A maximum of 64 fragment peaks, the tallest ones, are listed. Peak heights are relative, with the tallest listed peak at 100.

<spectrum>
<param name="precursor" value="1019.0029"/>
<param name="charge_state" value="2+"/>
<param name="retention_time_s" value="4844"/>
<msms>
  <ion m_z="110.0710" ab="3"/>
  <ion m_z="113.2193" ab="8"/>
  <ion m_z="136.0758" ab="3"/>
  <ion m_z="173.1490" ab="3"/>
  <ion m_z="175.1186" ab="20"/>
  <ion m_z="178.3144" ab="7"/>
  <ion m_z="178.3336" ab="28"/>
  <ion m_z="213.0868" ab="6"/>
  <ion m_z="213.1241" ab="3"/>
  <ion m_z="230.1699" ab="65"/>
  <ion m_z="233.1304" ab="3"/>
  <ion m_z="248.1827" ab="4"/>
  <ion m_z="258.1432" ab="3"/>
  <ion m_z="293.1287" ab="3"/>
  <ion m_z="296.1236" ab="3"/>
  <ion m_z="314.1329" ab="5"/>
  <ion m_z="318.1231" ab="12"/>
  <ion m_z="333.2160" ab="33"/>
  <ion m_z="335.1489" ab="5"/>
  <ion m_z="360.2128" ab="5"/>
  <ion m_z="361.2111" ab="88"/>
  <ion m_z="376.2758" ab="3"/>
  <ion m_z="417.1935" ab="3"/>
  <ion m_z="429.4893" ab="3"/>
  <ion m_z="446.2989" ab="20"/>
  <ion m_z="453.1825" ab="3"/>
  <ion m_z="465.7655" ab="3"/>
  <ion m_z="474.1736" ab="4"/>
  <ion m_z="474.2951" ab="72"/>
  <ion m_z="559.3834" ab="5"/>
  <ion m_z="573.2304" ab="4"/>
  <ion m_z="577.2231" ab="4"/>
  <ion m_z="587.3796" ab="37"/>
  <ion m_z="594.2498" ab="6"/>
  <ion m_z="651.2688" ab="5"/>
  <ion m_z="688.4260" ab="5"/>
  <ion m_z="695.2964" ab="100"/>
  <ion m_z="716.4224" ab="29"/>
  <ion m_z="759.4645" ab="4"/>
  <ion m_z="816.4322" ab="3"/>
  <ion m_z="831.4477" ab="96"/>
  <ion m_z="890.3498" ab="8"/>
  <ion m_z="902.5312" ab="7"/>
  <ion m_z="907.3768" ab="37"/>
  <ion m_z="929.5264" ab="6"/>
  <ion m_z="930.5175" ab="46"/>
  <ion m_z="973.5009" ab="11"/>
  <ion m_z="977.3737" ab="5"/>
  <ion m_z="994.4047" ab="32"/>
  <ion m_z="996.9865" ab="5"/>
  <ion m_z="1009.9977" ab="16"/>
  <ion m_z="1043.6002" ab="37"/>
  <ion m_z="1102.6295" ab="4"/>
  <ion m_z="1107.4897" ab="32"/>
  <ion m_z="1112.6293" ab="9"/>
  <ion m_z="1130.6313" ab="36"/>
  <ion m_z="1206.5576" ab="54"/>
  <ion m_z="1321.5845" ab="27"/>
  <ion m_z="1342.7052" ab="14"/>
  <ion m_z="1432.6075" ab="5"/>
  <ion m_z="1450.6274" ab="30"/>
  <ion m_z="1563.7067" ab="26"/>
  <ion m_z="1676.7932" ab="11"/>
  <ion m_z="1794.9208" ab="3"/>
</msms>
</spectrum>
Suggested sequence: (+229.16)-MIIEDVLSPDTC(+57.02)VC(+57.02)R
Confidence: secure
Could also be: none in contention
Mods: a TMT 6/10/11-plex tag on the N-terminus, carbamidomethylation on C12 and carbamidomethylation on C14
Elemental formula: C82[13C]4H146N21[15N]O28S3
Explained intensity: 89%
Bonds covered: 12 of 14
From protein: G-patch domain and KOW motifs-containing protein (GPKOW, Q92917)
Residues: 381-395
Protein's organism: Homo sapiens
Assigned peaks:
- y1, 175.1186
- PD internal, 213.0868
- whole tag, 230.1699
- PDT-H2O internal, 296.1236
- PDT internal, 314.1329
- y2-NH3, 318.1231
- a1, 333.2160
- y2, 335.1489
- b1, 361.2111
- y3-NH3, 417.1935
- a2, 446.2989
- b2, 474.2951
- a3, 559.3834
- PDTC(+57.02)V internal, 573.2304
- y4-NH3, 577.2231
- b3, 587.3796
- y4, 594.2498
- a4, 688.4260
- y5, 695.2964
- b4, 716.4224
- b5, 831.4477
- y7-NH3, 890.3498
- y7, 907.3768
- b6, 930.5175
- y8-NH3, 977.3737
- y8, 994.4047
- parent-H2O^2, 1009.9977
- b7, 1043.6002
- a8, 1102.6295
- y9, 1107.4897
- b8-H2O, 1112.6293
- b8, 1130.6313
- y10, 1206.5576
- y11, 1321.5845
- b10, 1342.7052
- y12-H2O, 1432.6075
- y12, 1450.6274
- y13, 1563.7067
- y14, 1676.7932

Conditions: Species: Homo sapiens. Experimental condition: material: cultured cells. Proteins were proteolysed with trypsin. For these measurements the instrument was Orbitrap Fusion Lumos and fragmentation was done by HCD.